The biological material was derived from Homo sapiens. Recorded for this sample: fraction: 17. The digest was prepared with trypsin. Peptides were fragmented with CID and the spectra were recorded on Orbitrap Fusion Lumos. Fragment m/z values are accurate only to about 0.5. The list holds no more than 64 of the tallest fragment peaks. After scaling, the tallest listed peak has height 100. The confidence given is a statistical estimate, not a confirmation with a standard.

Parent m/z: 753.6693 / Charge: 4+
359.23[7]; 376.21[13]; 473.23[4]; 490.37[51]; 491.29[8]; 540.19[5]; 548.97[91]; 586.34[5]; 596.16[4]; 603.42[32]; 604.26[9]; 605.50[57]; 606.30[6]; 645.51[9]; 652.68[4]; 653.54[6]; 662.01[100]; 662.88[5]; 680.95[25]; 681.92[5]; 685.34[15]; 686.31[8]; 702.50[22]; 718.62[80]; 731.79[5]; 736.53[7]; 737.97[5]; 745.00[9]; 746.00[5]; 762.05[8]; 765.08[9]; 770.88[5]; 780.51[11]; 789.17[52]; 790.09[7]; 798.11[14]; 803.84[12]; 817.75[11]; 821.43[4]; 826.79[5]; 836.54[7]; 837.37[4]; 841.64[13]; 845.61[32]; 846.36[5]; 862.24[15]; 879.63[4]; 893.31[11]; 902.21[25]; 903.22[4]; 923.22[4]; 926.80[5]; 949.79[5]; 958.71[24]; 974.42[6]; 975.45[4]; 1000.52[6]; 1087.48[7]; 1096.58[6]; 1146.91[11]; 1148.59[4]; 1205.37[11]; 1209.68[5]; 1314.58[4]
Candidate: [+229.1629]-EPQTPTNVIILSEAEEESLVLNK[+229.1629]
Confidence: 99%
Mods: a TMT 6/10/11-plex tag on the N-terminus and a TMT 6/10/11-plex tag on K23
Formula: C127[13C]8H225N29[15N]2O45
Calculated mass: 3010.6480 Da
Matched intensity: 73%
Organism: Homo sapiens
Order not fixed by the main ion series: E1-T4, P5-V8, E15-L19
Peaks accounted for:
* 376.21 = y1
* 490.37 = y2
* 491.29 = y2 13C
* 548.97 = b8++
* 586.34 = y3-NH3
* 603.42 = y3
* 604.26 = y3 13C
* 605.50 = b9++
* 645.51 = y9++
* 662.01 = b10++
* 680.95 = y10++
* 685.34 = b4
* 686.31 = b4 13C
* 702.50 = y4
* 718.62 = b11++
* 762.05 = b12++
* 789.17 = y12++
* 845.61 = y13++
* 862.24 = b14++
* 902.21 = y14++
* 958.71 = y15++
* 1096.58 = b8
* 1205.37 = b20++
* 1209.68 = b9